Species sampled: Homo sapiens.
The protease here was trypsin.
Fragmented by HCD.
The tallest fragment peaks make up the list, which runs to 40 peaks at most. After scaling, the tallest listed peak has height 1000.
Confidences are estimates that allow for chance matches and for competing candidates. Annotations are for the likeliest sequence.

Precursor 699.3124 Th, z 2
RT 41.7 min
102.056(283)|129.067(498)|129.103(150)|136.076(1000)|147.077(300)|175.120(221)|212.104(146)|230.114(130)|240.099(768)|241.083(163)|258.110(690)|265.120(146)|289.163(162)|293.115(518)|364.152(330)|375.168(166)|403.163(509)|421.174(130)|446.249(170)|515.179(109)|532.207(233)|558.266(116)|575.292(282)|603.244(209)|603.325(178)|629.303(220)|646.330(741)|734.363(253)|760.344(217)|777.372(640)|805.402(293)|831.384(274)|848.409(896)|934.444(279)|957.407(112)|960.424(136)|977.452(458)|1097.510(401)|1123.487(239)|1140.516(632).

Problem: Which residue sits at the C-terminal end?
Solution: Arginine [R].

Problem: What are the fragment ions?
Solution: {"102.056": "a1", "136.076": "Imm-Y", "175.120": "y1", "230.114": "a2", "240.099": "b2-H2O", "241.083": "b2-NH3", "258.110": "b2", "265.120": "int YE-CO", "293.115": "int YE", "364.152": "int YEA", "403.163": "b3-H2O", "421.174": "b3", "446.249": "y3", "532.207": "b4-H2O", "558.266": "y4-NH3", "575.292": "y4", "603.244": "b5-H2O", "629.303": "y5-NH3", "646.330": "y5", "760.344": "y6-NH3", "777.372": "y6", "831.384": "y7-NH3", "848.409": "y7", "960.424": "y8-NH3", "977.452": "y8", "1123.487": "y9-NH3", "1140.516": "y9"}

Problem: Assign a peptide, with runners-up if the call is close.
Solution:
1. EQYEAMAERN[Deamidated]R - 90%
2. EQYEAMAER[Deamidated]NR - 10%
The peaks do not settle the modification site.

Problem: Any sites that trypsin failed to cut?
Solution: 1 altogether: after R9.